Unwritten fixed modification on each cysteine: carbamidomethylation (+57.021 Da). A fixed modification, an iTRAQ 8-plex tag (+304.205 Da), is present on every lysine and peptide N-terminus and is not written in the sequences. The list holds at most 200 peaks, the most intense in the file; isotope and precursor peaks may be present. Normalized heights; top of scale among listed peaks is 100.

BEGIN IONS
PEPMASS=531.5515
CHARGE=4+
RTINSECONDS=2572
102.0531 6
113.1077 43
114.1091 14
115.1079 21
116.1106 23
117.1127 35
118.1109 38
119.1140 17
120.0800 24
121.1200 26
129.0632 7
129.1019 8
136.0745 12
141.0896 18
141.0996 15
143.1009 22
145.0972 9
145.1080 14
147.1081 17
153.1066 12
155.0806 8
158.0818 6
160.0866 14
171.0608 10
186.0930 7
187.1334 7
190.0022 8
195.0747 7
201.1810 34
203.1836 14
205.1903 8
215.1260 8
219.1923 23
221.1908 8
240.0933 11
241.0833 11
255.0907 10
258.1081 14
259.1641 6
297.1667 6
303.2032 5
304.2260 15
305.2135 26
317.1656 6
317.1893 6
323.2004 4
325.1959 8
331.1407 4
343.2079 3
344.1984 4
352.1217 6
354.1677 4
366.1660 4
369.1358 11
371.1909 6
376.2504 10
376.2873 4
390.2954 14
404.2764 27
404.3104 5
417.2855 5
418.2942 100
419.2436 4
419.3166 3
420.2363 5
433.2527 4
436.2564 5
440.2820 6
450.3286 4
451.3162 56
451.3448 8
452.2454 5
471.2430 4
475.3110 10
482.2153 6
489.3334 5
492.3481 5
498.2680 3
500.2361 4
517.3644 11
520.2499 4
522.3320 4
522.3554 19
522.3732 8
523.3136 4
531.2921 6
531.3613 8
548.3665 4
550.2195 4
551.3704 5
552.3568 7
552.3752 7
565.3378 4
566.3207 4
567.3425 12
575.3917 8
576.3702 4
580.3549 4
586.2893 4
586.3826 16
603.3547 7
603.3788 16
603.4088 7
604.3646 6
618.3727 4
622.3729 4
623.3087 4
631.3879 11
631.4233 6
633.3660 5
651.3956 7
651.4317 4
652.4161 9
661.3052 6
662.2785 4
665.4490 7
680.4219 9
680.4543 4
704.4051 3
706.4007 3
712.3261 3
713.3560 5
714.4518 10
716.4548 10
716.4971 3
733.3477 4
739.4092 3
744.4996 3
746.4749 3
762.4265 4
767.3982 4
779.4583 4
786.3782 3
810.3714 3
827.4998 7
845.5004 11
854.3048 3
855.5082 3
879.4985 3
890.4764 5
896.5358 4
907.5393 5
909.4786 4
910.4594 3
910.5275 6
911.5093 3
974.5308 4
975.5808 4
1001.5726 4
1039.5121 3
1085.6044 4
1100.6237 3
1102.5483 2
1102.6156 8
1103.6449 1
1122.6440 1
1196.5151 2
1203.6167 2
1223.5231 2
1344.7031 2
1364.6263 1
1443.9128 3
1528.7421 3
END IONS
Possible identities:
1) IGQLEEQLEQEAK - 0.99
Modified residues: only the fixed ones; Formula: C78[13C]14H155N23[15N]2O31; Theoretical neutral mass: 2122.1731 Da; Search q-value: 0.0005; Protein's organism: Mus musculus; Observed mass: 2122.177 Da; Stretches of unproven order: L8-E9
Marked peaks: imm(E) (102.0531); reporter (113.1077); reporter (114.1091); reporter (115.1079); reporter (116.1106); reporter (117.1127); reporter (118.1109); reporter (119.1140); reporter (121.1200); cleaved tag (305.2135); int QLE (371.1909); a1 (390.2954); b1 (418.2942); y1 (451.3162); b2 (475.3110); int QLEE (500.2361); y2 (522.3554); y7-H2O++ (566.3207); a3 (575.3917); b3 (603.3788); y3 (651.3956); b4 (716.4548); y4-NH3 (762.4265); y4 (779.4583); b5-H2O (827.4998); b5 (845.5004); y5-H2O (890.4764); b6 (974.5308); b7 (1102.6156); b9 (1344.7031)

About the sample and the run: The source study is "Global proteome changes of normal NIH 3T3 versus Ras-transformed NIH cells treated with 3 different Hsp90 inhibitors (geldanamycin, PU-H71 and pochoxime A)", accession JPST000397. Sample origin: Mus musculus. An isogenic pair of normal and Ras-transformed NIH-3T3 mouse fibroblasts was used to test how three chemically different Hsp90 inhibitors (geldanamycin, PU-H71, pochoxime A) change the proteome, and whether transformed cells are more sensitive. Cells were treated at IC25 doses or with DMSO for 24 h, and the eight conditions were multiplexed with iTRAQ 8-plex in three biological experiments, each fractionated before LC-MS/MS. Conditions of this sample: material: cultured fibroblast cells; time: 24 h treatment; medium: DMEM with 10% fetal bovine serum; mixed in run: normal NIH-3T3 and Ras-transformed NIH-3T3 cells treated with vehicle (DMSO), geldanamycin, PU-H71 or pochoxime A. The digest was prepared with trypsin. Spectra were acquired on TripleTOF 5600.